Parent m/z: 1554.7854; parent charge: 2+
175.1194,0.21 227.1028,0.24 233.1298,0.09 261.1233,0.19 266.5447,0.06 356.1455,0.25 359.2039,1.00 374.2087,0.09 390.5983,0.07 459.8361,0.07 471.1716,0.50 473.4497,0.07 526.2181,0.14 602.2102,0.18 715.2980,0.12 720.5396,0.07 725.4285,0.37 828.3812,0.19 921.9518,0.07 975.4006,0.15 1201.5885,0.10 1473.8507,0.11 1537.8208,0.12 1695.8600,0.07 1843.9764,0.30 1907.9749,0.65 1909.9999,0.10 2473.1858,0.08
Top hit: ILPEEDMPYLPDGTPIDIM[Oxidation]LNPLGVPSR
P(correct): 60%
Other possibilities: another sequence or form 40%
Fragment annotation:
359.2039  y3
1907.9749  y18
471.1716  int. PEED
725.4285  y7
356.1455  int. PEE
227.1028  int. PE
175.1194  y1
828.3812  b7
261.1233  int. PY
602.2102  int. PEEDM
1537.8208  y14
1473.8507  y14-CH4SO
1201.5885  b10
233.1298  int. PY-CO
374.2087  int. PYL

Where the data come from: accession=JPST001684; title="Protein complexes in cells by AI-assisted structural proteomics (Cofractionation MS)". organism=Bacillus subtilis subsp. subtilis str. 168. Conditions of this sample: strain: 168. Digestion was done with trypsin. Instrument used: Q Exactive.